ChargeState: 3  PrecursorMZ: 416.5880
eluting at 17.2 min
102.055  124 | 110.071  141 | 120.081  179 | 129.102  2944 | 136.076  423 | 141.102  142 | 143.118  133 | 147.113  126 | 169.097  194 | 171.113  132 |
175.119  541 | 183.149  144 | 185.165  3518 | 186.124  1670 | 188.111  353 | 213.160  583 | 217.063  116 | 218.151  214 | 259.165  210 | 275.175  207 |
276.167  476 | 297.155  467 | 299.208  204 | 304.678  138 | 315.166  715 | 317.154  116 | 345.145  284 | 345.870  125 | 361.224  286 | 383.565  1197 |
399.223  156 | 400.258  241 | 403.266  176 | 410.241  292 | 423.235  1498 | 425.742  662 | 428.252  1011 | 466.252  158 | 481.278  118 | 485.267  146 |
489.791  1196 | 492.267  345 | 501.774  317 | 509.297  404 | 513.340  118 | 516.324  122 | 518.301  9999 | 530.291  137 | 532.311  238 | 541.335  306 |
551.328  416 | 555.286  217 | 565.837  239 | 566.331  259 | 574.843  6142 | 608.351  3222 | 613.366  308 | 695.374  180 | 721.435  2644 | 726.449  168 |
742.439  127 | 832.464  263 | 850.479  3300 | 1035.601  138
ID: VLGKELGKFTR (prob. 99%)
Elemental formula: C57H98N16O15
Calculated monoisotopic mass: 1246.7398 Da
Precursor mass error: +1.9 ppm
Source protein: DNA topoisomerase (Amuc_0898, B2UQJ6)
Species: Akkermansia muciniphila
Peaks accounted for: imm E at 102.055; imm F at 120.081; internal-LG-CO at 143.118; internal-LG at 171.113; y1+ at 175.119; a2+ at 185.165; internal-GK at 186.124; b2+ at 213.160; y2+ at 276.167; internal-GKE-H2O at 297.155; internal-LGK at 299.208; y5++ at 304.678; internal-GKE at 315.166; y9+++ at 345.870; y6++ at 361.224; y10+++ at 383.565; y3+ at 423.235; y7++ at 425.742; internal-LGKE at 428.252; y8-NH3++ at 481.278; y8++ at 489.791; y9-H2O++ at 509.297; y9++ at 518.301; y4+ at 551.328; y10-H2O++ at 565.837; y10-NH3++ at 566.331; y10++ at 574.843; y5+ at 608.351; y6+ at 721.435; y7-H2O+ at 832.464; y7+ at 850.479; y9+ at 1035.601

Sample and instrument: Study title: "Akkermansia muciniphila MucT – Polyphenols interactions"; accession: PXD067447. The sample was taken from Akkermansia muciniphila ATCC BAA-835. Sample details: strain: MucT (ATCC BAA-835); material: cells; medium: basal medium; treatment: vehicle control; time: 21 h. Proteins were subjected to digestion with trypsin. Instrument: Orbitrap Exploris 480 (fragmentation by HCD).